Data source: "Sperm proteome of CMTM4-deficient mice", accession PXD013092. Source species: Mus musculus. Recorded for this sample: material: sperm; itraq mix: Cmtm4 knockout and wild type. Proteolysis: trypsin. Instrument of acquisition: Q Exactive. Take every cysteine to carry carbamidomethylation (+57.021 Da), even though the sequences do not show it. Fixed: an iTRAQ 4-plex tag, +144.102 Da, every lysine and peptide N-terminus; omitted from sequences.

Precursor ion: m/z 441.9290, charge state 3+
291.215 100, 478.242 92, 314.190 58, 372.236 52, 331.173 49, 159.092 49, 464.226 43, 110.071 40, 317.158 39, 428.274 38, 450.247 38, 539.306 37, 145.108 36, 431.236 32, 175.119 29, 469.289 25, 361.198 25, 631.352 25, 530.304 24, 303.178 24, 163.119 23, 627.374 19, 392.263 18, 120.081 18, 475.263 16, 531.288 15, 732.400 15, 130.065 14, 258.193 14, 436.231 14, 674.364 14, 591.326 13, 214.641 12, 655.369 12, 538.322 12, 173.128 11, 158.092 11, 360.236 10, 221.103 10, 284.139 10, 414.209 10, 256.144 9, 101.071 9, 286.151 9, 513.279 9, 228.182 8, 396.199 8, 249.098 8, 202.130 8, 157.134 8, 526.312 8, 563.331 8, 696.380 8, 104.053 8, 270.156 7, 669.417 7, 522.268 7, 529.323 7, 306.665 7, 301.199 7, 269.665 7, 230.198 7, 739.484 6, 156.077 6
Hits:
1. INPWIQHK: 98%
PTMs: only the fixed ones
Chemical formula: C57[13C]6H98N16[15N]2O13
Precursor error: -3.9 ppm
Share of listed intensity explained: 36%
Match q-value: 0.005
Organism: Mus musculus
Fragment assignments: {"291.215": "y1", "372.236": "b2", "159.092": "immonium W", "110.071": "immonium H", "428.274": "y2", "539.306": "y3-NH3", "145.108": "whole tag", "469.289": "b3", "627.374": "a4", "258.193": "b1", "214.641": "y2++", "655.369": "b4", "538.322": "y3-H2O", "101.071": "immonium Q", "270.156": "y3-NH3++", "669.417": "y4", "230.198": "a1"}